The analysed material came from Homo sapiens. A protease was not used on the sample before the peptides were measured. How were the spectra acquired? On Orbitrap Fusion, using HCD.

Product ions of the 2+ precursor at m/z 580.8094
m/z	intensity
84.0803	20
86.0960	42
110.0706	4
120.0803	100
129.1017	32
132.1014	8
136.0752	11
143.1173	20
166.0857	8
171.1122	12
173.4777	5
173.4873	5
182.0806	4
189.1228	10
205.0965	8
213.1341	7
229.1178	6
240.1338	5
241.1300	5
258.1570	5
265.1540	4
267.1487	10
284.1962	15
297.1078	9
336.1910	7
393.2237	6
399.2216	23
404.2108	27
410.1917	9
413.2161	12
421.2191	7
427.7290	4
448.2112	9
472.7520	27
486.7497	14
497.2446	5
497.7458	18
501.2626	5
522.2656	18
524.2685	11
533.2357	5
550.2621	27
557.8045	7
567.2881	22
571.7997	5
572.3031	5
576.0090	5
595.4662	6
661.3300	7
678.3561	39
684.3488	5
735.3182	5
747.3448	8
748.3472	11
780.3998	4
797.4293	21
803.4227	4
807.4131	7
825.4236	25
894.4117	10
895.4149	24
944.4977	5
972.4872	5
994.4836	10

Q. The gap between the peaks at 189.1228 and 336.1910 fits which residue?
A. The interval measures 147.0682 and matches phenylalanine (F), residue mass 147.0684.

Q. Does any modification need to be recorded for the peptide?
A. Nope.

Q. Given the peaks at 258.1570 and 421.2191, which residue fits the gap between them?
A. Delta = 163.0621; match: tyrosine (Y) (residue mass 163.0633).

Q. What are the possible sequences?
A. RTYEKFFGL (99%)

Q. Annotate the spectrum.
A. 120.0803 imm F, 86.0960 imm L/I, 678.3561 b5, 404.2108 b6-H2O++, 550.2621 b4, 825.4236 b6, 797.4293 a6, 84.0803 imm K-NH3, 522.2656 a4, 486.7497 b7++, 413.2161 b6++, 171.1122 y2-H2O, 136.0752 imm Y, 189.1228 y2, 132.1014 y1, 205.0965 int FG, 336.1910 y3, 421.2191 b3, 661.3300 b5-NH3, 807.4131 b6-H2O, 393.2237 a3, 572.3031 parent-H2O++ isotope, 241.1300 b2-NH3, 533.2357 b4-NH3, 571.7997 parent-H2O++, 972.4872 b7, 944.4977 a7, 258.1570 b2

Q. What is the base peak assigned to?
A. m/z: 120.0803 | Ion: imm F | Description: the immonium ion of phenylalanine

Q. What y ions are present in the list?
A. y1, y2 and y3.

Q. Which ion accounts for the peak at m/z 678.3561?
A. m/z 678.3561 is due to b5, that is, the first 5 residues (RTYEK), charge 1+.